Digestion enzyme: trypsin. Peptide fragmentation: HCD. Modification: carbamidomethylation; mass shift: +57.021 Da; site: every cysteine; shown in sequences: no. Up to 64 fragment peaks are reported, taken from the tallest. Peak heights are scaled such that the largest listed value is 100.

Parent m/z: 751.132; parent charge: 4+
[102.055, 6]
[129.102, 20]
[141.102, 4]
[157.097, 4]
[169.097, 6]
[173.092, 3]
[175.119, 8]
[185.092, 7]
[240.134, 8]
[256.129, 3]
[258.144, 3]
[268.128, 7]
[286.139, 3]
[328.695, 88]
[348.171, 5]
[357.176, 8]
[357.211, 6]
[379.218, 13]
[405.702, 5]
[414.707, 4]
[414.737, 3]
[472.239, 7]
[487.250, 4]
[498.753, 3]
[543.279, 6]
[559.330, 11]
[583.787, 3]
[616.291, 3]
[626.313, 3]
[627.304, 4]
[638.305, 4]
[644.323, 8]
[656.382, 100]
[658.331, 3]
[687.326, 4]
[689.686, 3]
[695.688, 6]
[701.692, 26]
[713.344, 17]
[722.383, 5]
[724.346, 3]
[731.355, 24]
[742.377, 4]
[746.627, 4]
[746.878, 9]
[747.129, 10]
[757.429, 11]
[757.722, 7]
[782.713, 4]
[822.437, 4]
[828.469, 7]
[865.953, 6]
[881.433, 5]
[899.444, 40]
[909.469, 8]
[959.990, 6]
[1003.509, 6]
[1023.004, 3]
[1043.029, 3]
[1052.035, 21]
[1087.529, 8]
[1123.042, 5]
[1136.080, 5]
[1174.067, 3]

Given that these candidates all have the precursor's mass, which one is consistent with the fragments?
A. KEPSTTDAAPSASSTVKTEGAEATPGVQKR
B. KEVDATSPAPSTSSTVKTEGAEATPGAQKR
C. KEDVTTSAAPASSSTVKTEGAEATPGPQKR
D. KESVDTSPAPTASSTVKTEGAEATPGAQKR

The answer is B.

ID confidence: very strong
What each peak is:
imm(E)	102.055
int PA-CO	141.102
int SP-CO	157.097
int PA	169.097
int AT	173.092
y(1)	175.119
int SP	185.092
b(2)-H2O	240.134
int SPA	256.129
b(2)	258.144
int VDA	286.139
y(6)²⁺	328.695
b(7)-H2O²⁺	357.176
b(3)	357.211
y(7)²⁺	379.218
b(8)-H2O²⁺	405.702
b(8)²⁺	414.707
y(8)²⁺	414.737
b(4)	472.239
b(10)²⁺	498.753
b(5)	543.279
y(5)	559.330
b(12)-H2O²⁺	583.787
b(6)-H2O	626.313
b(6)	644.323
y(6)	656.382
y(13)²⁺	658.331
y(21)³⁺	701.692
b(7)-H2O	713.344
y(14)²⁺	722.383
b(7)	731.355
p-H2O⁴⁺	746.627
p-NH3⁴⁺	746.878
p-NH3⁴⁺ isotope	747.129
y(7)	757.429
y(23)³⁺	757.722
b(24)³⁺	782.713
y(16)²⁺	822.437
y(8)	828.469
y(17)²⁺	865.953
b(9)-H2O	881.433
b(9)	899.444
y(18)²⁺	909.469
y(19)²⁺	959.990
y(20)²⁺	1003.509
b(21)²⁺	1023.004
y(21)-H2O²⁺	1043.029
y(21)²⁺	1052.035
b(22)²⁺	1087.529
b(23)²⁺	1123.042
y(23)²⁺	1136.080